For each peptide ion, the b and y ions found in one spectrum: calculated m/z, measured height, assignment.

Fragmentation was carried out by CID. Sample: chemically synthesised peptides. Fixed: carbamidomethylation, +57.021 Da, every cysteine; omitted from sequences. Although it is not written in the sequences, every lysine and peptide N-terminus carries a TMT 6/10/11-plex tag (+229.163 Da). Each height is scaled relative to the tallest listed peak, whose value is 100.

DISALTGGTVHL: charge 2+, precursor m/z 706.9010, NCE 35
269.161 27 y2
345.197 6 b1
368.229 4 y3
458.281 4 b2
469.277 1 y4
526.298 2 y5
545.313 3 b3
583.320 6 y6
616.350 10 b4
641.354 100 b11 2+
684.367 10 y7
729.434 16 b5
797.452 2 y8
830.482 10 b6
868.489 2 y9
887.504 4 b7
944.525 6 b8
955.521 3 y10
1045.573 20 b9
1068.605 4 y11
1144.641 41 b10

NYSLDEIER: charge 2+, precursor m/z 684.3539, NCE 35
304.162 2 y2
344.213 11 b1
417.246 24 y3
507.276 10 b2
546.288 85 y4
594.308 8 b3
661.315 7 y5
707.393 7 b4
774.399 4 y6
822.419 100 b5
861.431 12 y7
951.462 41 b6
1024.495 13 y8
1064.546 17 b7
1193.589 25 b8

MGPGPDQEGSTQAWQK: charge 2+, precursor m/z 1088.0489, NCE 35
361.211 12 b1
376.276 15 y1
418.232 14 b2
504.334 19 y2
515.285 2 b3
572.306 11 b4
669.359 1 b5
690.414 30 y3
761.451 24 y4
784.386 100 b6
802.399 3 y12 2+
830.910 2 y13 2+
879.436 13 y14 2+
889.509 12 y5
907.947 23 y15 2+
912.445 11 b7
990.557 14 y6
1041.487 27 b8
1077.589 2 y7
1098.509 6 b9
1134.610 50 y8
1185.541 7 b10
1263.653 15 y9
1286.588 5 b11
1391.712 65 y10
1414.647 13 b12
1485.684 17 b13
1506.739 2 y11
1603.791 11 y12
1660.813 6 y13
1671.763 11 b14
1757.866 12 y14
1799.822 12 b15
1814.887 17 y15

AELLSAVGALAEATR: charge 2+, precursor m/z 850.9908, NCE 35
301.207 14 b1
347.204 12 y3
430.250 59 b2
476.246 5 y4
543.334 64 b3
547.283 9 y5
656.418 56 b4
660.367 11 y6
700.891 1 y14 2+
731.405 13 y7
743.450 37 b5
788.426 65 y8
814.487 41 b6
887.495 40 y9
913.556 43 b7
958.532 38 y10
970.577 21 b8
1041.614 29 b9
1045.564 100 y11
1154.698 15 b10
1158.648 58 y12
1225.735 10 b11
1271.732 40 y13
1354.778 12 b12
1400.774 23 y14
1425.815 4 b13
1526.863 6 b14

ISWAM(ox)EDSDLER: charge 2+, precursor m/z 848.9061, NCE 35
304.162 1 y2
343.254 30 b1
417.246 56 y3
430.286 13 b2
532.273 3 y4
541.227 2 y9 2+
619.305 100 y5
634.267 1 y10 2+
687.403 19 b4
734.332 17 y6
834.438 4 b5
863.374 5 y7
963.481 9 b6
1010.410 5 y8
1078.508 56 b7
1081.447 9 y9
1165.540 3 b8
1267.526 6 y10
1280.567 35 b9
1354.558 37 y11
1393.651 3 b10
1522.693 18 b11

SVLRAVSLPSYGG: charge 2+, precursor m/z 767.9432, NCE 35
296.124 11 y3
317.202 6 b1
383.156 2 y4
416.271 7 b2
428.284 6 b6 2+
471.800 15 b7 2+
480.209 55 y5
528.342 29 b8 2+
529.355 9 b3
576.869 28 b9 2+
593.293 15 y6
620.385 80 b10 2+
680.325 8 y7
685.456 9 b4
701.916 54 b11 2+
730.427 59 b12 2+
756.493 3 b5
855.561 21 b6
942.593 18 b7
1006.532 7 y10
1055.677 100 b8
1119.616 10 y11
1218.684 7 y12
1239.762 15 b10

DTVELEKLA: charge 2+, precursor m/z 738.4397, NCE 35
345.197 30 b1
401.765 4 y5 2+
446.245 15 b2
515.821 2 y7 2+
545.313 26 b3
560.397 34 y3
566.345 1 y8 2+
637.374 100 b7 2+
674.356 38 b4
689.440 19 y4
693.916 100 b8 2+
787.440 14 b5
802.524 24 y5
916.482 31 b6
931.566 25 y6
1030.635 15 y7
1131.682 23 y8
1273.740 1 b7

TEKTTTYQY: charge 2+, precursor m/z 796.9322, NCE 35
310.140 1 y2
331.218 2 b1
460.260 8 b2
510.311 7 b5 2+
560.834 18 b6 2+
642.366 30 b7 2+
706.395 100 b8 2+
776.346 4 y6
817.518 2 b3
918.566 2 b4
1019.614 3 b5
1120.661 3 b6
1133.604 5 y7
1262.647 2 y8
1283.725 5 b7

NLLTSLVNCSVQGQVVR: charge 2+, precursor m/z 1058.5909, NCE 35
344.213 33 b1
373.256 3 y3
457.297 54 b2
501.314 2 y4
558.336 16 y5
570.381 60 b3
573.788 1 y10 2+
623.322 2 y11 2+
671.429 38 b4
686.394 21 y6
723.380 3 y13 2+
758.461 37 b5
773.904 1 y14 2+
785.463 12 y7
871.545 42 b6
872.495 38 y8
970.613 63 b7
1032.526 27 y9
1084.656 18 b8
1146.568 100 y10
1244.687 11 b9
1245.637 85 y11
1331.719 8 b10
1358.721 35 y12
1430.787 10 b11
1445.753 62 y13
1546.801 78 y14
1558.846 13 b12
1615.868 3 b13
1659.885 38 y15
1743.926 5 b14
1772.969 14 y16
1842.995 5 b15
1942.063 12 b16

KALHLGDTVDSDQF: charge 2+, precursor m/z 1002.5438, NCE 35
587.428 7 b1
597.374 30 b7 2+
611.231 1 y5
647.898 5 b8 2+
658.465 8 b2
697.432 10 b9 2+
754.945 62 b10 2+
771.549 14 b3
798.461 5 b11 2+
811.347 3 y7
855.975 100 b12 2+
908.608 21 b4
920.004 43 b13 2+
983.395 1 y9
1021.692 9 b5
1078.714 3 b6
1096.479 4 y10
1193.741 21 b7
1233.538 7 y11
1346.622 2 y12
1393.857 2 b9
1417.659 3 y13
1508.884 2 b10
1710.943 1 b12